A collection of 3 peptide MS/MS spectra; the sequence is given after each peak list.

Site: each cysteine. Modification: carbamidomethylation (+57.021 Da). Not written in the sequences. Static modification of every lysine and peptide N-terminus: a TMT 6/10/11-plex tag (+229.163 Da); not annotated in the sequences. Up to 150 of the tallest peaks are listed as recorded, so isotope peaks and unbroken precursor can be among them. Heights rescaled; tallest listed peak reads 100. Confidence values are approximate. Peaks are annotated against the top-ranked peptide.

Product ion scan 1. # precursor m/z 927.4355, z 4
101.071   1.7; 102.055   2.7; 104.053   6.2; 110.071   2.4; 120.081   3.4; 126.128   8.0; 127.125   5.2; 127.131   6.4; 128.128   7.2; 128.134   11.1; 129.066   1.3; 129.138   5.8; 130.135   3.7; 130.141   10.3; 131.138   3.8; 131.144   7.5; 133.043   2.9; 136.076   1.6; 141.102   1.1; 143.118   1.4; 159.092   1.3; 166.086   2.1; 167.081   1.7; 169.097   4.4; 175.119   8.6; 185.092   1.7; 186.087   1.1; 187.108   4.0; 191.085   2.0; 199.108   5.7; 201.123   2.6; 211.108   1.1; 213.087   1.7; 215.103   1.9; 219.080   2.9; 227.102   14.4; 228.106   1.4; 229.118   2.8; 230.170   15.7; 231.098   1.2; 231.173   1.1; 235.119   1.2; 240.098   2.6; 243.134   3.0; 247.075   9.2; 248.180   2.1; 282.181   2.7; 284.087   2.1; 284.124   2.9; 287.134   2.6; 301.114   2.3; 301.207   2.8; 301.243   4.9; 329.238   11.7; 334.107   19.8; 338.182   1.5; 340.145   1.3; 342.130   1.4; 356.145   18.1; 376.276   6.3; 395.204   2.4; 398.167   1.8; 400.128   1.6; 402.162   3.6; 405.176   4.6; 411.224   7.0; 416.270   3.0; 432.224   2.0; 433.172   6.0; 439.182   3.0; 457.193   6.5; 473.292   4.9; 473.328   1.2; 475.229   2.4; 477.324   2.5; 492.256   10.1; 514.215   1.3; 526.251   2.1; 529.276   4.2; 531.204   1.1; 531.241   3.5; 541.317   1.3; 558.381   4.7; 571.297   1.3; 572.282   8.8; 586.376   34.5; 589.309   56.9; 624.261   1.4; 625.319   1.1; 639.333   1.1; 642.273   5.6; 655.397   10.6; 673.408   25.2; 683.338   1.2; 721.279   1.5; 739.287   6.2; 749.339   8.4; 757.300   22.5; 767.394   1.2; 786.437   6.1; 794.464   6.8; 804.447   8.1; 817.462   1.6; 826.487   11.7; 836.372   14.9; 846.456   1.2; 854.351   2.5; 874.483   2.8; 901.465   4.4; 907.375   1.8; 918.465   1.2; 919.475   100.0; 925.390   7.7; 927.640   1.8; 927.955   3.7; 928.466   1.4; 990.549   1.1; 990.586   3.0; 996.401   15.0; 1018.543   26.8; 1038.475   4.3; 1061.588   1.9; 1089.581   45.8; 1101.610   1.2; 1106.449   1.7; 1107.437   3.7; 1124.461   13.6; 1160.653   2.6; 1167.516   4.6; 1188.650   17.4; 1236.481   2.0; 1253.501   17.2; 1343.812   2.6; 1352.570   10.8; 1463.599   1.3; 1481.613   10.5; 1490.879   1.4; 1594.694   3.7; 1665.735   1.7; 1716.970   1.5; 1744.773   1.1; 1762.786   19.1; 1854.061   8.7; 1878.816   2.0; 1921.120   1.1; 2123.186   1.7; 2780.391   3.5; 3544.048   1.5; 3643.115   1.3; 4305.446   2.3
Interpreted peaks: 175.119 y1 | 338.182 y2 | 395.204 y3 | 492.256 y4 | 589.309 y5 | 749.339 y6 | 836.372 y7 | 996.401 y8 | 1124.461 y9 | 1253.501 y10 | 1352.570 y11 | 1481.613 y12 | 1594.694 y13 | 1665.735 y14 | 1762.786 y15 | 329.238 b1 | 416.270 b2 | 473.292 b3 | 586.376 b4 | 673.408 b5 | 804.447 b6 | 919.475 b7 | 1018.543 b8 | 1089.581 b9 | 1188.650 b10 | 475.229 y4-NH3 | 572.282 y5-NH3 | 1106.449 y9-H2O | 1107.437 y9-NH3 | 1236.481 y10-NH3 | 1463.599 y12-H2O | 1744.773 y15-H2O | 655.397 b5-H2O | 786.437 b6-H2O | 901.465 b7-H2O | 301.243 a1 | 558.381 a4 | 990.549 a8 | 1061.588 a9 | 1160.653 a10 | 141.102 PA-CO internal | 169.097 PA internal | 185.092 DP-CO internal | 186.087 GQ internal | 187.108 DV-CO internal | 191.085 SM-CO internal | 199.108 PE-CO internal | 201.123 IS internal | 211.108 EV-H2O internal | 213.087 DP internal | 215.103 DV internal | 219.080 SM internal | 227.102 PE internal | 229.118 EV internal | 231.098 ET internal | 243.134 LE internal | 247.075 MD internal | 282.181 PAL internal | 284.124 DPA internal | 287.134 TGQ internal | 301.114 GQD internal | 334.107 SMD internal | 356.145 PEE internal | 398.167 GQDP internal | 402.162 TGQD internal | 411.224 PALE internal | 433.172 SMDV internal | 457.193 PEET internal | 514.215 PEETG internal | 639.333 PALEVE internal | 642.273 PEETGQ internal | 101.071 immonium Q | 102.055 immonium E | 104.053 immonium M | 133.043 immonium C(cam) | 136.076 immonium Y | 230.170 cleaved tag | 126.128 tag reporter | 127.125 tag reporter | 127.131 tag reporter | 128.128 tag reporter | 128.134 tag reporter | 129.138 tag reporter | 130.135 tag reporter | 130.141 tag reporter | 131.138 tag reporter | 131.144 tag reporter | 228.106 PE internal M+1 | 231.173 cleaved tag M+1
Suggested sequence: VSGISMDVAVPEETGQDPALEVEQCSCPPGYR
Conf.: near certain
Modified residues: only the fixed ones; Monoisotopic mass: 3705.7164 Da; Bond coverage: 25 of 31

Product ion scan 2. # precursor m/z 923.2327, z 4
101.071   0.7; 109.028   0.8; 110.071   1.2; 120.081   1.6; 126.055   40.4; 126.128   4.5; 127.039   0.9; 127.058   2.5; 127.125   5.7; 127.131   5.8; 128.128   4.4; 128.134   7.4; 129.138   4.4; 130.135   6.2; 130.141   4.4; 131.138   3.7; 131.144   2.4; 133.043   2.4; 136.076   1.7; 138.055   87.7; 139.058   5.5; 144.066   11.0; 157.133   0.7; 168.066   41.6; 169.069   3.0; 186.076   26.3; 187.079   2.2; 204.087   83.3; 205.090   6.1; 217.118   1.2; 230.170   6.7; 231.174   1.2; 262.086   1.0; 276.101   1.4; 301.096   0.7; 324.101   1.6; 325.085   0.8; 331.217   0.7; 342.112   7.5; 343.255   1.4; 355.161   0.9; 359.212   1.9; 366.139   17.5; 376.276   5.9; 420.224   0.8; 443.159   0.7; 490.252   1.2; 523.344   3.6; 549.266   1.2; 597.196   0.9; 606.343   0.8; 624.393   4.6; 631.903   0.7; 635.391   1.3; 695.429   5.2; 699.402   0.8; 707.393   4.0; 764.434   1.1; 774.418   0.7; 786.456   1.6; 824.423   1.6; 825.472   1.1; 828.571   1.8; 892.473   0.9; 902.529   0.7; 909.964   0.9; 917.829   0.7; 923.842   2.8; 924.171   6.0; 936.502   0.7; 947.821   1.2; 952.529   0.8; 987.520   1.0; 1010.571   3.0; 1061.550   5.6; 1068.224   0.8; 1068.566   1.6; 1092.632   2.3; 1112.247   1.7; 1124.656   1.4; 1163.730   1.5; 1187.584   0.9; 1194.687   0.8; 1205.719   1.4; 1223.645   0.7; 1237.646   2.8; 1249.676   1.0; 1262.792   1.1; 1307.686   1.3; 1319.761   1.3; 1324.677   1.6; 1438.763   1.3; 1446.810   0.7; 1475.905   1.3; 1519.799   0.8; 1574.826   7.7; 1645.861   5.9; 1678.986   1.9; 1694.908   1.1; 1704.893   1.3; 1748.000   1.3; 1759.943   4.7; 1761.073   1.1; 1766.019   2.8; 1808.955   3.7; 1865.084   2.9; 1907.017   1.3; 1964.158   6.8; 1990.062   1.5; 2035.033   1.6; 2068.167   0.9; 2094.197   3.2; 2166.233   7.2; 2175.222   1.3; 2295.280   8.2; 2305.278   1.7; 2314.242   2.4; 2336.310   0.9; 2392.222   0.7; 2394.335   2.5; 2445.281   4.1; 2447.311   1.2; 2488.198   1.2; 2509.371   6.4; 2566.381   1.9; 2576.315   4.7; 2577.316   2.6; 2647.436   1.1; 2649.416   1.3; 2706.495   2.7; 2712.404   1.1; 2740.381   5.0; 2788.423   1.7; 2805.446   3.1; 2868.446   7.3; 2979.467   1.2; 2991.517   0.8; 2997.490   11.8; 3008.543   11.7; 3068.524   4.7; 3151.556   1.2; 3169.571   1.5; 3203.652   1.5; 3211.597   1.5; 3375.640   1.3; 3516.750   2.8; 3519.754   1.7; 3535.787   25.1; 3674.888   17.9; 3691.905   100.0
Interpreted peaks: 376.276 y1 | 523.344 y2 | 624.393 y3 | 695.429 y4 | 952.529 y6 | 359.212 b1 | 490.252 b2 | 1446.810 b8 | 1704.893 b10 | 331.217 a1 | 101.071 immonium Q | 120.081 immonium F | 136.076 immonium Y | 230.170 cleaved tag | 126.128 tag reporter | 127.125 tag reporter | 127.131 tag reporter | 128.128 tag reporter | 128.134 tag reporter | 129.138 tag reporter | 130.135 tag reporter | 130.141 tag reporter | 131.138 tag reporter | 131.144 tag reporter | 231.174 cleaved tag M+1
Suggested sequence: EMPFKINQEEQRPVQMMYQEATFK
Conf.: very likely
Modified residues: only the fixed ones; Monoisotopic mass: 3688.9024 Da; Bond coverage: 9 of 23

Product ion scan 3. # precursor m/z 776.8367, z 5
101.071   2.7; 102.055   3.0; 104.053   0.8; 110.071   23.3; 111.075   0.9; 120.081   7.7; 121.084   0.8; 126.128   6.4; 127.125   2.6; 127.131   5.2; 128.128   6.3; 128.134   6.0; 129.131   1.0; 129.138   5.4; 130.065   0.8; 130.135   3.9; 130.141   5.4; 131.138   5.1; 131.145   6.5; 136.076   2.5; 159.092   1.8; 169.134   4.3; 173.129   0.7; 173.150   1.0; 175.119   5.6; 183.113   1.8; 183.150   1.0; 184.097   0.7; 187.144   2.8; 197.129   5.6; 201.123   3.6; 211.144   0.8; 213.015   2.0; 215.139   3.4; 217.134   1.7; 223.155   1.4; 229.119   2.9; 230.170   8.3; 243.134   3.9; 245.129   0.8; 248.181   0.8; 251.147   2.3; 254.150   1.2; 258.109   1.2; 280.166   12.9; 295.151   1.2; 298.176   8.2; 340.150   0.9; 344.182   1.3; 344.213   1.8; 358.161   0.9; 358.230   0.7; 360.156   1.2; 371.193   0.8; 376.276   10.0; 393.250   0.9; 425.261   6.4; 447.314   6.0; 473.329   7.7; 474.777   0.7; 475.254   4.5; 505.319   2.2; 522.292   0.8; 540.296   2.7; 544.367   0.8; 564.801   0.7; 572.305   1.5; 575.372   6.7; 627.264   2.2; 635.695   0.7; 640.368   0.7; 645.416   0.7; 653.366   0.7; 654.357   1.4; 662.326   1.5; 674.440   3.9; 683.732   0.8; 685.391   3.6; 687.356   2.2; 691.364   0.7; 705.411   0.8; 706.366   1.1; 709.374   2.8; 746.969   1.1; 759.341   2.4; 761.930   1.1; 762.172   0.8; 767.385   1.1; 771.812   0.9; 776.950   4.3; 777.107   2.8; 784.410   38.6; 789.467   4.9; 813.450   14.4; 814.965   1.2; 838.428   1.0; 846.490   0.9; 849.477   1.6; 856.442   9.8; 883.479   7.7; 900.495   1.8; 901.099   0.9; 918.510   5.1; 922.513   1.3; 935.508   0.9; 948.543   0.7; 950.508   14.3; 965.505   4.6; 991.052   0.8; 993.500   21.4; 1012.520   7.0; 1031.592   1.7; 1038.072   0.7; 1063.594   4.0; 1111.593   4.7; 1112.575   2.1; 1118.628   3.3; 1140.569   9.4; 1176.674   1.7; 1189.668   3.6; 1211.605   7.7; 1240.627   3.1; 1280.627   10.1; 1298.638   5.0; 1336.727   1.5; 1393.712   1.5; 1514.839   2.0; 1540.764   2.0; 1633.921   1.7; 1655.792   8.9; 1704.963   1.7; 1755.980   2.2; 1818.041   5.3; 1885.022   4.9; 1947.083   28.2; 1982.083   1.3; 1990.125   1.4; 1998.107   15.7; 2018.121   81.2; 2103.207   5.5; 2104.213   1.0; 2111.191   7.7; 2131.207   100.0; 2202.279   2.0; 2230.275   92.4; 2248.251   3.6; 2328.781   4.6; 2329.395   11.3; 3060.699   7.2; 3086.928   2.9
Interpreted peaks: 175.119 y1 | 425.261 y3 | 687.356 y5 | 344.182 y5++ | 784.410 y6 | 883.479 y7 | 1012.520 y8 | 1111.593 y9 | 1240.627 y10 | 1633.921 b8 | 1704.963 b9 | 1818.041 b10 | 1947.083 b11 | 2018.121 b12 | 2131.207 b13 | 2230.275 b14 | 295.151 y2-NH3 | 767.385 y6-NH3 | 1990.125 a12 | 2103.207 a13 | 2202.279 a14 | 169.134 VP-CO internal | 173.129 VT-CO internal | 183.113 VT-H2O internal | 187.144 TI-CO internal | 197.129 VP internal | 201.123 VT internal | 215.139 TI internal | 217.134 PF-CO internal | 229.119 EV internal | 243.134 LE internal | 245.129 PF internal | 280.166 PVT-H2O internal | 298.176 PVT internal | 340.150 EVE-H2O internal | 358.161 EVE internal | 360.156 PFD internal | 102.055 immonium E | 110.071 immonium H | 120.081 immonium F | 230.170 cleaved tag | 126.128 tag reporter | 127.125 tag reporter | 127.131 tag reporter | 128.128 tag reporter | 128.134 tag reporter | 129.131 tag reporter | 129.138 tag reporter | 130.135 tag reporter | 130.141 tag reporter | 131.138 tag reporter | 131.145 tag reporter | 111.075 immonium H M+1 | 121.084 immonium F M+1 | 2104.213 a13 M+1
Suggested sequence: EKCEAAKEALEALVPVTIEVEVPFDLHR
Conf.: near certain
Modified residues: only the fixed ones; Monoisotopic mass: 3879.1424 Da; Bond coverage: 15 of 27

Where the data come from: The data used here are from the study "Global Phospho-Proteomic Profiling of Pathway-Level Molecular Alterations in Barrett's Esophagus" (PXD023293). Material from Homo sapiens was analysed. The enzyme used for digestion was trypsin. Acquisition instrument: Q Exactive HF-X. Peaks come from MaxQuant's processed lists, in which most multiply charged fragments are given as 1+.